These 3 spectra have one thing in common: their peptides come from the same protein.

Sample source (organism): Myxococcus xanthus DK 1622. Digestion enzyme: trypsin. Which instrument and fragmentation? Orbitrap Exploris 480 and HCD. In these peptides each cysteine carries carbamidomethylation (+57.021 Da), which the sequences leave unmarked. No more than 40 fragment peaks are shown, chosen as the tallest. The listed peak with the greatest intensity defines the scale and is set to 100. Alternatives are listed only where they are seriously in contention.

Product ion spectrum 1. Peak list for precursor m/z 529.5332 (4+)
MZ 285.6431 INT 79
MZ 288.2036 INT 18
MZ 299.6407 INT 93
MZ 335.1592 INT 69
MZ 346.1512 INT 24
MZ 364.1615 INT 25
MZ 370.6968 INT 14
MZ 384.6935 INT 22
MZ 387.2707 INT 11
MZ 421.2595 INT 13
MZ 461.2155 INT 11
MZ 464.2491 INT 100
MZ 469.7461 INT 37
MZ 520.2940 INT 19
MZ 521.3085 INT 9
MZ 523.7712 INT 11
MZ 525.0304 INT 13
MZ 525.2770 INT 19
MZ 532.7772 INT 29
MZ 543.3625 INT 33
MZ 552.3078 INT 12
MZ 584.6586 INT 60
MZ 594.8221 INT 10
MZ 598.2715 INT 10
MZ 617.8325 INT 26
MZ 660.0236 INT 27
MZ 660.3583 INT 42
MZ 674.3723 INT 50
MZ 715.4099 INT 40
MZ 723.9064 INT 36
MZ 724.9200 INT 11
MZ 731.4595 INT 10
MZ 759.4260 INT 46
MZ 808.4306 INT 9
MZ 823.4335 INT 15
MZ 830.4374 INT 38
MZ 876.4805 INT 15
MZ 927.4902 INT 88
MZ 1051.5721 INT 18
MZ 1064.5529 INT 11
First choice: HPEPHAVLGIHPDGDGVVIR
P(correct): 0.99
Peaks accounted for:
288.2036: y2 +IR
387.2707: y3 +V
543.3625: y5 +GV
715.4099: y7 +GD
830.4374: y8 +D
927.4902: y9 +P
464.2491: y9++
1064.5529: y10 +H
532.7772: y10++
617.8325: y12++ +GI
674.3723: y13++ +L
723.9064: y14++ +V
759.4260: y15++ +A
552.3078: y16+++ +H
876.4805: y17++ +P
584.6586: y17+++
660.0236: y19+++ +PE
364.1615: b3 +HPE
461.2155: b4 +P
598.2715: b5 +H
299.6407: b5++
335.1592: b6++ +A
384.6935: b7++ +V
469.7461: b9++ +LG
1051.5721: b10 +I
594.8221: b11++ +H
523.7712: y10-H2O++
346.1512: b3-H2O
525.0304: precursor-H2O++++
525.2770: precursor-NH3++++
421.2595: internal HAVL
660.3583: y19+++ isotope

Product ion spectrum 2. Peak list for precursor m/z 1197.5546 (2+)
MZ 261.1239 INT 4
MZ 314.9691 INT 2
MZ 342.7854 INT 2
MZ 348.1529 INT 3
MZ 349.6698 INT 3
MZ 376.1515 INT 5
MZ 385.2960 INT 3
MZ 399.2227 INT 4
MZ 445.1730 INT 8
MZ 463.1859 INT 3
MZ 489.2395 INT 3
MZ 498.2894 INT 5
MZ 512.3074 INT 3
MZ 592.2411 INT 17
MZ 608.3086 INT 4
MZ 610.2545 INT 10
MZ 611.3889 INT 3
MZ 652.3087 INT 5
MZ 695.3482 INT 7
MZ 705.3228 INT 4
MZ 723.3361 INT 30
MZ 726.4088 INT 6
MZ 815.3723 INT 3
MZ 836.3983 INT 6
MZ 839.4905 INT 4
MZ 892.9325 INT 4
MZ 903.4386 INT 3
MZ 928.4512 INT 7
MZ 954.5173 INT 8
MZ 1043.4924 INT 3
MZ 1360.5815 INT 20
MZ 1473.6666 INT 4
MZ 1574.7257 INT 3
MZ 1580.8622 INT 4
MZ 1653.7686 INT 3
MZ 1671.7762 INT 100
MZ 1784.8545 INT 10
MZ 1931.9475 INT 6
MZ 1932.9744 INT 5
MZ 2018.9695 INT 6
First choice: DPYSFLPTLGEMDLYYAGEGR
P(correct): 0.99
Peaks accounted for:
489.2395: y5
652.3087: y6 +Y
815.3723: y7 +Y
928.4512: y8 +L
1043.4924: y9 +D
1360.5815: y12 +GEM
1473.6666: y13 +L
1574.7257: y14 +T
1671.7762: y15 +P
836.3983: y15++
1784.8545: y16 +L
892.9325: y16++
1931.9475: y17 +F
2018.9695: y18 +S
376.1515: b3 +DPY
463.1859: b4 +S
610.2545: b5 +F
723.3361: b6 +L
1653.7686: y15-H2O
445.1730: b4-H2O
592.2411: b5-H2O
705.3228: b6-H2O
903.4386: b8-H2O
348.1529: a3
695.3482: a6
261.1239: internal PY
608.3086: internal PYSFL

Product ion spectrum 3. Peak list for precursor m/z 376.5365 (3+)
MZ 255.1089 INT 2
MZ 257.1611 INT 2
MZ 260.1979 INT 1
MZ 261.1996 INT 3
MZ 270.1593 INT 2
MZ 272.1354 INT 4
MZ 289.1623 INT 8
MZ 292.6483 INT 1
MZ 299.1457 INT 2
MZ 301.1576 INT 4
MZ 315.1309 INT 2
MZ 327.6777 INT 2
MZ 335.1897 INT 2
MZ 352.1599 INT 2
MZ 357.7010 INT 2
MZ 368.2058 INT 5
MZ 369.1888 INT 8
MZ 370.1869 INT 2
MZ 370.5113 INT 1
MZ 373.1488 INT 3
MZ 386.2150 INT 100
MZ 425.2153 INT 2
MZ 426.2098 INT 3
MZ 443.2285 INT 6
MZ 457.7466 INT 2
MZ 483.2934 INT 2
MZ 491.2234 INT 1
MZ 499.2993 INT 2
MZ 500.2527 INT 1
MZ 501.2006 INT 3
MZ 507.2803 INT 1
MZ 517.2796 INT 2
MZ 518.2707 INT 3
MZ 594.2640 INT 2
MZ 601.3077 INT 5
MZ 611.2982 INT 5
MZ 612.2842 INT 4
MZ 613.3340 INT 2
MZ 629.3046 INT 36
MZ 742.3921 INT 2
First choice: KQGEWIPNR
P(correct): 0.99
Peaks accounted for:
289.1623: y2 +NR
386.2150: y3 +P
499.2993: y4 +I
500.2527: y8++
257.1611: b2 +KQ
443.2285: b4 +GE
629.3046: b5 +W
742.3921: b6 +I
272.1354: y2-NH3
368.2058: y3-H2O
369.1888: y3-NH3
425.2153: b4-H2O
611.2982: b5-H2O
612.2842: b5-NH3
601.3077: a5
315.1309: internal QGE
373.1488: internal GEW

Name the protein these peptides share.
1,4-alpha-glucan branching enzyme GlgB (glgB, Q1D654).

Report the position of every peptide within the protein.
HPEPHAVLGIHPDGDGVVIR (22-41), DPYSFLPTLGEMDLYYAGEGR (99-119), KQGEWIPNR (427-435).

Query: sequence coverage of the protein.
The protein has 734 residues and they cover 50 of them (7%).